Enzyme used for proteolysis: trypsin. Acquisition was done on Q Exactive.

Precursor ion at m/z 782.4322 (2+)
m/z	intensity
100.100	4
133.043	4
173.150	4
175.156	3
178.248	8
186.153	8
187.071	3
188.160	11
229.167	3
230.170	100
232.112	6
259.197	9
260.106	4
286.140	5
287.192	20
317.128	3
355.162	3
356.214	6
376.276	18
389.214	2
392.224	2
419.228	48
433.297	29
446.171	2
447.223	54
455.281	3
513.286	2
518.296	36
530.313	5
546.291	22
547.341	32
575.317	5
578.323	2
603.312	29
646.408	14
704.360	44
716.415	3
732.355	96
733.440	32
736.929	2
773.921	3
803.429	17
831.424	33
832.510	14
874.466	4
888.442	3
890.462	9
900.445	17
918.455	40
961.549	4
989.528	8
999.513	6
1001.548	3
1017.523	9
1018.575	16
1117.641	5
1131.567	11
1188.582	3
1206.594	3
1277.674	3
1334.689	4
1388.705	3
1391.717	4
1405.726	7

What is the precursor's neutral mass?
First m/z − 1.00728, then × 2: 1562.850 Da.

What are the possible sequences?
  (tmt)-GC(cam)VGEVSVNGK(tmt), very strong, 99%

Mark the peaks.
133.043 -> immonium C(cam); 187.071 -> int. GE; 230.170 -> cleaved tag; 232.112 -> int. C(cam)V-CO; 259.197 -> a1; 260.106 -> int. C(cam)V; 286.140 -> int. VGE; 287.192 -> b1; 317.128 -> int. C(cam)VG; 376.276 -> y1; 419.228 -> a2; 433.297 -> y2; 446.171 -> int. C(cam)VGE; 447.223 -> b2; 518.296 -> a3; 530.313 -> y3-NH3; 546.291 -> b3; 547.341 -> y3; 575.317 -> a4; 603.312 -> b4; 646.408 -> y4; 704.360 -> a5; 716.415 -> y5-NH3; 732.355 -> b5; 733.440 -> y5; 773.921 -> p-NH3++; 803.429 -> a6; 831.424 -> b6; 832.510 -> y6; 890.462 -> a7; 900.445 -> b7-H2O; 918.455 -> b7; 961.549 -> y7; 989.528 -> a8; 999.513 -> b8-H2O; 1001.548 -> y8-NH3; 1017.523 -> b8; 1018.575 -> y8; 1117.641 -> y9; 1131.567 -> b9; 1188.582 -> b10; 1277.674 -> y10

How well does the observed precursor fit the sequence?
From the calculated m/z, 782.4319, an error of +0.4 ppm follows.

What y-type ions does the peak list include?
y1, y2, y3, y4, y5, y6, y7, y8, y9 and y10.

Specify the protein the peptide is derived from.
Basement membrane-specific heparan sulfate proteoglycan core protein (HSPG2, P98160), residues 4075 to 4085.